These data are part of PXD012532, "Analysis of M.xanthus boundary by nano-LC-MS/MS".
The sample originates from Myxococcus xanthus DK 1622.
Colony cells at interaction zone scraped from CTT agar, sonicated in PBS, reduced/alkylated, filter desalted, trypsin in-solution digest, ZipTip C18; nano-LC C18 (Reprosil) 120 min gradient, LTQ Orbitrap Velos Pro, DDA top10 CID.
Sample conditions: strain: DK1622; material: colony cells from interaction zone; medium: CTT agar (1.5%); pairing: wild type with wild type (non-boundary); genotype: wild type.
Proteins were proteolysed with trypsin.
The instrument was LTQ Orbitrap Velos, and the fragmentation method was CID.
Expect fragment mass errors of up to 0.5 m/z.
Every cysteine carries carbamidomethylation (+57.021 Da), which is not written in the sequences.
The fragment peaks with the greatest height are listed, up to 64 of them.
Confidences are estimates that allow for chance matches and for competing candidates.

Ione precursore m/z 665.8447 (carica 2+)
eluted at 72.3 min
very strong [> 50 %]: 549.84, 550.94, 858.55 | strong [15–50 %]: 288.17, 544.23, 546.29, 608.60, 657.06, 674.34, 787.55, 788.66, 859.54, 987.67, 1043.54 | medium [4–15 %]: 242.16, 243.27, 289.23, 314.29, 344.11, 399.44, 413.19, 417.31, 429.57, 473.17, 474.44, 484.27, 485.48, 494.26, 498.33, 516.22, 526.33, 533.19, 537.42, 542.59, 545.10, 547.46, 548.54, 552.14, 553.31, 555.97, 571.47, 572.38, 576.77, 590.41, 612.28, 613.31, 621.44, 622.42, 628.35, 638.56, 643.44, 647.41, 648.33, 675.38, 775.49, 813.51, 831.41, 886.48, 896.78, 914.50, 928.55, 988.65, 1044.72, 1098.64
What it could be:
1. DDLEALKEELR | very high
Modified residues: none
Molecular formula: C56H95N15O22
Theoretical neutral mass: 1329.6776 Da
Error: -2.1 ppm
Share of listed intensity explained: 66%
Species: Myxococcus xanthus
Measured neutral mass: 1329.675 Da
Order not fixed by the main ion series: L10-R11
Interpreted peaks: y2 at 288.17, y3 at 417.31, y4 at 546.29, y5 at 674.34, y6 at 787.55, y7 at 858.55, y8 at 987.67, y8^2 at 494.26, y9^2 at 550.94, y10^2 at 608.60, b3 at 344.11, b4 at 473.17, b5 at 544.23, b8 at 914.50, b9 at 1043.54, a5 at 516.22, a8 at 886.48, p-H2O^2 at 657.06, b5 M+1 at 545.10, y4 M+1 at 547.46, y5 M+1 at 675.38, y6 M+1 at 788.66, y7 M+1 at 859.54, y8 M+1 at 988.65, b9 M+1 at 1044.72